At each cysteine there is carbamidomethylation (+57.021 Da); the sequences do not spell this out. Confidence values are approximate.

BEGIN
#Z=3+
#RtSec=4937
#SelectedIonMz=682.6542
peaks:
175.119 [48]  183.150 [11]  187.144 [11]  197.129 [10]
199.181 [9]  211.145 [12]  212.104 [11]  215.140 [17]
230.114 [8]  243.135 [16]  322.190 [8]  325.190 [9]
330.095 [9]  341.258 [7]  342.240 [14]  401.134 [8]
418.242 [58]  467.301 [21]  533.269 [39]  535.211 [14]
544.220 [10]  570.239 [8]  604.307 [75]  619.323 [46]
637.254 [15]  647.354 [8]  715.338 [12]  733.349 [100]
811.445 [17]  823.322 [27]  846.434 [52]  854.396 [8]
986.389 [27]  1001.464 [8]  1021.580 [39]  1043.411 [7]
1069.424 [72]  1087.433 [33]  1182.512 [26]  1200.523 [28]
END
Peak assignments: 175.119 (y1), 187.144 (TL-28 internal), 197.129 (TL-18 internal), 215.140 (TL internal), 243.135 (LE internal), 330.095 (b3), 401.134 (b4), 418.242 (y4), 533.269 (y5), 535.211 (b10-18^2), 544.220 (b10^2), 604.307 (y6), 637.254 (b6), 715.338 (y7-18), 733.349 (y7), 823.322 (b8), 846.434 (y8), 986.389 (b9), 1069.424 (b10-18), 1087.433 (b10), 1182.512 (b11-18), 1200.523 (b11)
First choice: (+42.01)-DGDAVHGEYTLLEADGSVR - 0.35; else other - 0.65
Precursor neutral mass: 2044.941 Da

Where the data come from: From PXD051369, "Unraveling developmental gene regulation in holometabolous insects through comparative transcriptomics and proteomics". The biological material was derived from Bombyx mori. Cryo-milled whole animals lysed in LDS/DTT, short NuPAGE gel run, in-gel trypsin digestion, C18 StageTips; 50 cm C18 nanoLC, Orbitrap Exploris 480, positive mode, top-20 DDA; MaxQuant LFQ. Sample details: material: whole animal; time: pupa, day 3 post-pupation; stage: pupa. Proteolysis was carried out with trypsin. Instrument = Orbitrap Exploris 480; fragmentation = HCD.